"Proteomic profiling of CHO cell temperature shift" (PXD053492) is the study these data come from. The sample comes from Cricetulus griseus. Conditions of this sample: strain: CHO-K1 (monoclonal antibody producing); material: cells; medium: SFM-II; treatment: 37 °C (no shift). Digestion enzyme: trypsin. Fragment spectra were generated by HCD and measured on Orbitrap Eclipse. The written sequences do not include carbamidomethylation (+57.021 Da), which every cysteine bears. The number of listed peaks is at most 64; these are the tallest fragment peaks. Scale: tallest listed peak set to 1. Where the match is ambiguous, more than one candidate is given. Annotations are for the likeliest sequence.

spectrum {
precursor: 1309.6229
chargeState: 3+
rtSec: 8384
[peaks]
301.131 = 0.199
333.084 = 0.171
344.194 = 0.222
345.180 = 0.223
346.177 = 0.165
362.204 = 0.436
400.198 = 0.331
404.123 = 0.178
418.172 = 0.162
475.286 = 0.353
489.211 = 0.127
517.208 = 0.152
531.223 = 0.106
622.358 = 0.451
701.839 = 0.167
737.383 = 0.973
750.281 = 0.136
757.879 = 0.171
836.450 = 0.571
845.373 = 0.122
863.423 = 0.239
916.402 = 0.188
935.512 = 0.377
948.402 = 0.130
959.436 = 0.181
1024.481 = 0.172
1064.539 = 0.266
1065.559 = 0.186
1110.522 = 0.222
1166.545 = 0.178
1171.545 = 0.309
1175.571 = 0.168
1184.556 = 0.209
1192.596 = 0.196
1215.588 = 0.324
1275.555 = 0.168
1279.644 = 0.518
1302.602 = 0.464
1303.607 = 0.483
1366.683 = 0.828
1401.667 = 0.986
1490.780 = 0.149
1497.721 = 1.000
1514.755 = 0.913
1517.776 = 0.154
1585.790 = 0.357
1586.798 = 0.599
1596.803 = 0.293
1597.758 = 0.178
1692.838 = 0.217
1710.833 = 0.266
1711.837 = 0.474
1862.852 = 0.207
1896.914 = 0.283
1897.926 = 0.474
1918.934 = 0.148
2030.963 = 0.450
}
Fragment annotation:
y3 362.204
y4 475.286
y5 622.358
y6 737.383
y7 836.450
y8 935.512
y11 1279.644
y12 1366.683
y13 1497.721
y14 1596.803
y15 1710.833
y16 1896.914
b9 1024.481
b10 1171.545
b11 1302.602
b12 1401.667
b13 1514.755
b13²⁺ 757.879
b14 1585.790
b17²⁺ 959.436
b18 2030.963
b21²⁺ 1215.588
y3-H2O 344.194
y3-NH3 345.180
y15-H2O 1692.838
precursor-H2O³⁺ 1303.607
WN internal 301.131
CDG internal 333.084
WNV internal 400.198
ACDG internal 404.123
b14 M+1 1586.798
y15 M+1 1711.837
y16 M+1 1897.926
Top candidate: VLTLTDDHEFMVIACDGIWNVMSSQEVVDFIQSK, confident, 99%
Modified residues: only the fixed ones
Formula: C173H268N42O56S3
Error: -2.7 ppm
Share of listed intensity explained: 78%
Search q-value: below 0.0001
Precursor neutral mass: 3925.847 Da